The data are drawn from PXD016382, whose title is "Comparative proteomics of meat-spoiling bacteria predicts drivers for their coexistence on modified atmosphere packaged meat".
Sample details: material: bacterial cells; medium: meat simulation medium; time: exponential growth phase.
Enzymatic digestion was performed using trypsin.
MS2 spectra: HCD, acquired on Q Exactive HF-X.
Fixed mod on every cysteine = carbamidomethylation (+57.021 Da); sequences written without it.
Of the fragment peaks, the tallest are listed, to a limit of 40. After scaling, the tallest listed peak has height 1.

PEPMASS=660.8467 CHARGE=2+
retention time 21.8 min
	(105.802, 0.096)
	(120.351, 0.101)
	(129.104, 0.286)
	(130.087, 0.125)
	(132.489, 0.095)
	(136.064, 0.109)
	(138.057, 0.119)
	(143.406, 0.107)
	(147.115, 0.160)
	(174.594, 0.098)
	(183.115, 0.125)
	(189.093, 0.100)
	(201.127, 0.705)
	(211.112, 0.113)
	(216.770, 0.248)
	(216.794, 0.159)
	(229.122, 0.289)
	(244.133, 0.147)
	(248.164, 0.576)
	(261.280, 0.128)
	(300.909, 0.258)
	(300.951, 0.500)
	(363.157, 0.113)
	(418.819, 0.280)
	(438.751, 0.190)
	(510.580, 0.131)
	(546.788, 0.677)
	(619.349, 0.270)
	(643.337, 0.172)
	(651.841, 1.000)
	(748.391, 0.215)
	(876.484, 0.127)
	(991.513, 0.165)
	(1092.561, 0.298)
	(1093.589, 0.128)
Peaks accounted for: 147.115 y1 +K, 248.164 y2 +T, 619.349 y6, 748.391 y7 +E, 876.484 y8 +K, 438.751 y8^2, 991.513 y9 +D, 1092.561 y10 +T, 546.788 y10^2, 229.122 b2 +EV, 129.104 y1-H2O, 130.087 y1-NH3, 211.112 b2-H2O, 201.127 a2, 651.841 parent-H2O^2, 244.133 int(DK)
First choice: EVTDKEGNTVTK
Reliability: firm, 99%
PTMs: none
Formula: C54H93N15O23
Error: +16.6 ppm
Share of listed intensity explained: 64%
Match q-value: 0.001
Observed mass: 1319.679 Da
Order not fixed by the main ion series: E1-V2, G7-V10